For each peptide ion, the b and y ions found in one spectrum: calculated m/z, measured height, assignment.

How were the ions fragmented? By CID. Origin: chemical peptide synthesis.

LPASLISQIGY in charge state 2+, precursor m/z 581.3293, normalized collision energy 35
923.556   100 <b9+>
567.277   88 <y5+>
595.381   86 <b6+>
980.578   65 <b10+>
239.103   50 <y2+>
810.472   38 <b8+>
352.187   26 <y3+>
182.081   21 <y1+>
482.297   17 <b5+>
480.245   9 <y4+>
680.361   9 <y6+>
682.413   8 <b7+>
880.477   5 <y8+>
282.181   2 <b3+>
369.213   2 <b4+>
793.445   2 <y7+>
211.144   1 <b2+>
1048.567   1 <y10+>

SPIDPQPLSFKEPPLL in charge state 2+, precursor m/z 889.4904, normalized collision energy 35
1140.666   100 <y10+>
1365.778   88 <y12+>
439.292   79 <y4+>
823.943   62 <b15++>
683.392   60 <y12++>
1339.689   55 <b12+>
413.203   52 <b4+>
638.314   40 <b6+>
843.497   33 <y7+>
930.529   25 <y8+>
848.451   22 <b8+>
696.429   22 <y6+>
740.906   19 <y13++>
845.974   17 <y15++>
935.483   16 <b9+>
1082.552   15 <b10+>
1210.647   13 <b11+>
797.448   13 <y14++>
342.239   13 <y3+>
1480.805   11 <y13+>
767.401   9 <b14++>
1436.742   6 <b13+>
718.875   6 <b13++>
1043.614   6 <y9+>
670.348   5 <b12++>
1268.725   4 <y11+>
298.176   4 <b3+>
735.367   4 <b7+>
510.256   3 <b5+>
568.334   3 <y5+>
570.837   2 <y10++>
1593.889   1 <y14+>
522.310   1 <y9++>
1533.795   1 <b14+>
465.768   1 <y8++>

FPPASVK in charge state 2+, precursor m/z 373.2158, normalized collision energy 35
501.303   100 <y5+>
245.128   35 <b2+>
299.682   28 <y6++>
598.356   8 <y6+>
251.155   7 <y5++>
246.181   3 <y2+>
599.319   3 <b6+>
147.113   1 <y1+>
404.250   1 <y4+>
342.181   1 <b3+>
333.213   1 <y3+>
413.218   1 <b4+>

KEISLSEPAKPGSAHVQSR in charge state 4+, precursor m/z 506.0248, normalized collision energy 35
412.227   100 <y12+++>
617.836   82 <y12++>
469.744   65 <y9++>
725.873   30 <y14++>
588.651   29 <y17+++>
550.957   29 <y16+++>
489.278   29 <y4+>
825.932   25 <y16++>
787.420   19 <b7+>
626.337   18 <y5+>
390.210   18 <y3+>
938.480   15 <y9+>
313.498   13 <y9+++>
313.672   13 <y5++>
533.791   13 <y10++>
521.946   11 <y15+++>
782.416   10 <y15++>
571.345   9 <b5+>
698.378   8 <b14++>
484.251   8 <y14+++>
569.310   7 <y11++>
682.357   6 <y13++>
766.907   5 <b15++>
955.509   5 <b9+>
371.229   4 <b3+>
658.377   4 <b6+>
356.197   3 <y10+++>
421.217   3 <y8++>
458.261   3 <b4+>
258.145   3 <b2+>
478.258   2 <b9++>
262.140   2 <y7+++>
262.151   2 <y2+>
587.316   2 <b17+++>
392.707   1 <y7++>
245.143   1 <y4++>
841.427   1 <y8+>
455.241   1 <y13+++>
349.191   1 <y6++>
442.242   1 <b13+++>
442.740   1 <b8++>
379.876   1 <y11+++>
697.374   1 <y6+>
1083.604   1 <b10+>
662.859   1 <b13++>
175.119   1 <y1+>
784.406   1 <y7+>
329.692   1 <b6++>
209.450   1 <y5+++>
882.474   1 <y17++>
286.176   1 <b5++>
884.472   1 <b8+>
542.306   1 <b10++>
361.873   1 <b10+++>
394.213   1 <b7++>
394.224   1 <b11+++>
186.118   1 <b3++>
1066.575   1 <y10+>
281.147   1 <y8+++>
923.987   1 <b18++>
1234.665   1 <y12+>
880.471   1 <b17++>
233.130   1 <y6+++>

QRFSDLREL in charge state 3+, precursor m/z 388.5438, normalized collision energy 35
417.246   100 <y3+>
530.330   89 <y4+>
645.357   23 <y5+>
265.668   20 <y4++>
518.283   15 <y8++>
634.294   14 <b5+>
519.267   13 <b4+>
452.243   11 <b7++>
440.232   10 <y7++>
323.182   9 <y5++>
374.193   8 <b6++>
432.235   8 <b3+>
132.102   6 <y1+>
285.167   6 <b2+>
366.698   4 <y6++>
732.389   3 <y6+>
879.457   3 <y7+>
216.621   3 <b3++>
143.087   1 <b2++>
209.126   1 <y3++>
747.378   1 <b6+>

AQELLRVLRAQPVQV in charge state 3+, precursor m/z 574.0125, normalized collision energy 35
737.946   100 <b13++>
801.976   95 <b14++>
639.886   23 <b11++>
639.904   23 <y11++>
442.230   8 <b4+>
442.266   8 <y4+>
246.145   7 <y2+>
760.967   5 <y13++>
540.338   2 <b9++>
696.446   1 <y12++>
688.412   1 <b12++>
200.103   1 <b2+>
462.287   1 <b8++>
329.146   1 <b3+>
356.211   1 <b6++>
797.463   1 <y7+>
555.314   1 <b5+>
405.745   1 <b7++>
1009.615   1 <y9+>
711.415   1 <b6+>
399.235   1 <y7++>
910.547   1 <y8+>
345.213   1 <y3+>
583.362   1 <y10++>
923.567   1 <b8+>

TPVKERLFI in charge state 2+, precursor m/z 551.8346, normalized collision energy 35
486.287   100 <b8++>
501.311   66 <y8++>
805.493   55 <y6+>
677.398   47 <y5+>
452.784   36 <y7++>
904.561   22 <y7+>
403.250   14 <y6++>
298.176   13 <b3+>
412.753   7 <b7++>
824.499   7 <b7+>
199.108   6 <b2+>
279.170   6 <y2+>
426.271   5 <b4+>
971.567   4 <b8+>
711.415   3 <b6+>
356.211   3 <b6++>
1001.614   1 <y8+>
339.203   1 <y5++>
392.254   1 <y3+>
555.314   1 <b5+>
548.355   1 <y4+>
278.160   1 <b5++>

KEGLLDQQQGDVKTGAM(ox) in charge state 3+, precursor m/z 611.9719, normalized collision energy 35
794.371   100 <y8+>
834.931   59 <b16++>
523.254   48 <y5+>
520.772   45 <b9++>
541.334   42 <b5+>
656.331   38 <b12++>
656.361   38 <b6+>
622.323   32 <y6+>
589.777   28 <y11++>
647.291   28 <y12++>
912.479   25 <b8+>
737.350   24 <y7+>
456.743   21 <b8++>
784.420   21 <b7+>
703.833   19 <y13++>
799.413   17 <b15++>
428.250   16 <b4+>
922.430   16 <y9+>
461.719   12 <y9++>
525.748   12 <y10++>
770.902   12 <b14++>
549.283   11 <b10++>
395.159   11 <y4+>
788.885   7 <y15++>
258.145   6 <b2+>
392.714   5 <b7++>
760.375   4 <y14++>
606.796   3 <b11++>
237.090   3 <y2+>
1311.654   3 <b12+>
1040.537   2 <b9+>
369.179   2 <y7++>
294.112   2 <y3+>
397.689   2 <y8++>
311.665   2 <y6++>
1050.488   2 <y10+>
315.166   1 <b3+>
1212.585   1 <b11+>
328.684   1 <b6++>
1097.559   1 <b10+>
271.171   1 <b5++>
1178.547   1 <y11+>
262.131   1 <y5++>

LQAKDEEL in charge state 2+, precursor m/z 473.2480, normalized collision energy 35
704.346   100 <y6+>
242.150   38 <b2+>
407.701   34 <b7++>
814.394   32 <b7+>
633.309   9 <y5+>
416.706   8 <y7++>
313.187   6 <b3+>
685.352   6 <b6+>
832.405   5 <y7+>
556.309   3 <b5+>
441.282   3 <b4+>
390.187   2 <y3+>
261.145   1 <y2+>
505.214   1 <y4+>
343.179   1 <b6++>
221.145   1 <b4++>
317.158   1 <y5++>

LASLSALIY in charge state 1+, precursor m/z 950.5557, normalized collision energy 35
769.482   100 <b8+>
656.398   78 <b7+>
543.314   18 <b6+>
385.245   5 <b4+>
679.403   4 <y6+>
566.318   4 <y5+>
472.277   4 <b5+>
766.435   3 <y7+>
479.286   2 <y4+>
408.249   1 <y3+>
295.165   1 <y2+>
837.472   1 <y8+>
272.160   1 <b3+>

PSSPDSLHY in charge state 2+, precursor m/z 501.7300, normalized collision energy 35
411.193   100 <b8++>
731.336   91 <y6+>
818.368   79 <y7+>
484.204   59 <b5+>
905.400   35 <y8+>
519.256   30 <y4+>
319.140   27 <y2+>
185.092   20 <b2+>
366.172   17 <y6++>
272.124   15 <b3+>
684.320   15 <b7+>
409.688   14 <y7++>
634.283   11 <y5+>
821.379   7 <b8+>
432.224   5 <y3+>
182.081   4 <y1+>
369.177   3 <b4+>
571.236   1 <b6+>
453.204   1 <y8++>

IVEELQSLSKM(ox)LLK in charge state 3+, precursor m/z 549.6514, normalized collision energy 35
717.897   100 <y12++>
767.431   13 <y13++>
653.376   6 <y11++>
213.160   5 <b2+>
588.855   3 <y10++>
532.313   2 <y9++>
468.283   1 <y8++>
342.202   1 <b3+>
712.388   1 <b6+>
471.245   1 <b4+>
735.443   1 <y6+>
694.379   1 <b12++>
637.837   1 <b11++>
750.921   1 <b13++>
520.316   1 <y4+>
368.225   1 <y6++>
584.329   1 <b5+>
935.559   1 <y8+>
324.709   1 <y5++>
912.504   1 <b8+>
799.420   1 <b7+>
260.197   1 <y2+>
373.281   1 <y3+>
648.411   1 <y5+>
564.319   1 <b10++>
187.144   1 <y3++>
1063.618   1 <y9+>
424.767   1 <y7++>
848.527   1 <y7+>
999.536   1 <b9+>
1387.750   1 <b12+>
1176.702   1 <y10+>
1127.631   1 <b10+>
1274.666   1 <b11+>

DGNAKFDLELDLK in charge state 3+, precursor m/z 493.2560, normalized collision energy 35
617.350   100 <y5+>
260.197   83 <y2+>
596.335   81 <y10++>
653.356   73 <y11++>
375.224   36 <y3+>
431.209   34 <b8++>
365.721   33 <y6++>
609.786   31 <b11++>
488.308   30 <y4+>
748.326   30 <b7+>
730.435   24 <y6+>
560.816   24 <y9++>
861.410   19 <b8+>
358.136   18 <b4+>
633.299   11 <b6+>
423.234   11 <y7++>
287.099   10 <b3+>
552.272   10 <b10++>
309.179   9 <y5++>
173.056   8 <b2+>
681.867   8 <y12++>
845.461   8 <y7+>
990.453   7 <b9+>
244.658   4 <y4++>
147.113   4 <y1+>
666.328   4 <b12++>
992.530   2 <y8+>
317.153   2 <b6++>
496.769   1 <y8++>
1218.564   1 <b11+>
1120.625   1 <y9+>
1103.537   1 <b10+>
188.116   1 <y3++>